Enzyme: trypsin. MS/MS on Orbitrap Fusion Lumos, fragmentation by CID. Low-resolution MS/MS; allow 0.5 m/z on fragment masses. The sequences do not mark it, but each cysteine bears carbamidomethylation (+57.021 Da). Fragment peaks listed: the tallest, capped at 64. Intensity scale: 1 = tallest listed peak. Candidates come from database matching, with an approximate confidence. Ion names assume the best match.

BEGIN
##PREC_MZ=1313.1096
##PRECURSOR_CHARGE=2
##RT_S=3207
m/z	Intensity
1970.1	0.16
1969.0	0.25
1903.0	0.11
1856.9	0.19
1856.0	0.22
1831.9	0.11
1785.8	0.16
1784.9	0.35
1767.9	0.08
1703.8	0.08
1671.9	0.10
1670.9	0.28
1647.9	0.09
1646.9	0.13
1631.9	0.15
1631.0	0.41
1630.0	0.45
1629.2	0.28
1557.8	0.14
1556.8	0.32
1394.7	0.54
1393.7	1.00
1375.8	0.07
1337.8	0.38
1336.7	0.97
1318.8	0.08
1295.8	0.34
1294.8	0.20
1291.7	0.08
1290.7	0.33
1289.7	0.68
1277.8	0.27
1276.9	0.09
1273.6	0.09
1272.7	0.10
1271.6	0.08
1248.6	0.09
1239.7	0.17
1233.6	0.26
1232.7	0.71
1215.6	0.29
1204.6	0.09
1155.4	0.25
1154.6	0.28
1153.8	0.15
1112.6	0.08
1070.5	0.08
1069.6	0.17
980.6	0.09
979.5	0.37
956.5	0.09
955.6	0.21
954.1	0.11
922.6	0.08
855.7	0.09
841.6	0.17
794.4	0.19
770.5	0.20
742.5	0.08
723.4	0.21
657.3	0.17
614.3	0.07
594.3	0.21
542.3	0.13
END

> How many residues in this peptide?
Number of residues: 24.

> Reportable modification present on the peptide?
The answer is no.

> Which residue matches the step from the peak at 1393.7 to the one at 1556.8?
The step is 163.1; tyrosine (Y) has residue mass 163.1 and matches it.

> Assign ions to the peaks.
ion	m/z
y5	594.3
y6	723.4
y7	794.4
y8	922.6
y9	979.5
y11	1239.7
y12	1336.7
y13	1393.7
y14	1556.8
y15	1670.9
y16	1784.9
y17	1856.0
y18	1969.0
b5	542.3
b6	657.3
b7	770.5
b8	841.6
b9	955.6
b10	1069.6
b11	1232.7
b12	1289.7
b15	1646.9
b16	1703.8
b17	1831.9
b18	1903.0
y12-H2O	1318.8
y13-H2O	1375.8
y16-NH3	1767.9
b11-NH3	1215.6
b12-H2O	1271.6
b12-NH3	1272.7
a7	742.5
a11	1204.6
b9 isotope	956.5
y9 isotope	980.6
b10 isotope	1070.5
b11 isotope	1233.6
b12-NH3 isotope	1273.6
b12 isotope	1290.7
y12 isotope	1337.8
y13 isotope	1394.7
y14 isotope	1557.8
b15 isotope	1647.9
y15 isotope	1671.9
y16 isotope	1785.8
y17 isotope	1856.9
y18 isotope	1970.1

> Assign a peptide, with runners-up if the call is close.
GVTHFDLANNYGPPYGQAETNFGR, very high, 99%

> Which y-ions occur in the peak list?
y5, y6, y7, y8, y9, y11, y12, y13, y14, y15, y16, y17 and y18.

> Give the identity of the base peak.
m/z 1393.7 is assigned as y13, that is, the last 13 residues (GPPYGQAETNFGR), charge 1+.

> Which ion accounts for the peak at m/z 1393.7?
Ion: y13. m/z: 1393.7. Corresponds to the last 13 residues (GPPYGQAETNFGR), charge 1+.